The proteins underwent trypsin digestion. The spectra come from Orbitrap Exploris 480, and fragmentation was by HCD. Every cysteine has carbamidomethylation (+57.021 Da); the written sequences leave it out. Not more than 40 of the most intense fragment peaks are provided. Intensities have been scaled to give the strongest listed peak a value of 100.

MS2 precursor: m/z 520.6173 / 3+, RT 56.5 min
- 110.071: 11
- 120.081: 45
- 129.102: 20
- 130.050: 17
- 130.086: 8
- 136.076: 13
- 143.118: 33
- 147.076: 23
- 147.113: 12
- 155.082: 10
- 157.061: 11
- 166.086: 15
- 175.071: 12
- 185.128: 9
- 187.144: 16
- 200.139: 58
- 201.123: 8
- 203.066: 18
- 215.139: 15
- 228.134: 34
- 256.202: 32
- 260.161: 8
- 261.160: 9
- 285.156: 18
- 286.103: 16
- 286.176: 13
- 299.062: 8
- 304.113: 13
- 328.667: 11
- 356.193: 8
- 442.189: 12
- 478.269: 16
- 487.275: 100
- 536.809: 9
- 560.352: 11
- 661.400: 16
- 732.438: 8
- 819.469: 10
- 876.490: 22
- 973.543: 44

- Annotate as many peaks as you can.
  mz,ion
147.11,y1 +K
560.35,y5
661.40,y6 +T
732.44,y7 +A
819.47,y8 +S
876.49,y9 +G
973.54,y10 +P
487.28,y10(2+)
536.81,y11(2+) +V
203.07,b2 +SD
304.11,b3 +T
129.10,y1-H2O
130.09,y1-NH3
200.14,y3-NH3(2+)
478.27,y10-H2O(2+)
286.10,b3-H2O
175.07,a2
155.08,int(PG)
185.13,int(LA)
187.14,int(TL-CO)
201.12,int(SL)
215.14,int(TL)
286.18,int(TLA)

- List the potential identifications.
  SDTLAVPGSATGSLRK, 99%

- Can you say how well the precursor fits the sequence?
  The expected m/z is 520.6178, making the error -0.9 ppm.

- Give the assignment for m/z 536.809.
  At m/z 536.809: y11(2+), corresponding to the last 11 residues (VPGSATGSLRK), charge 2+.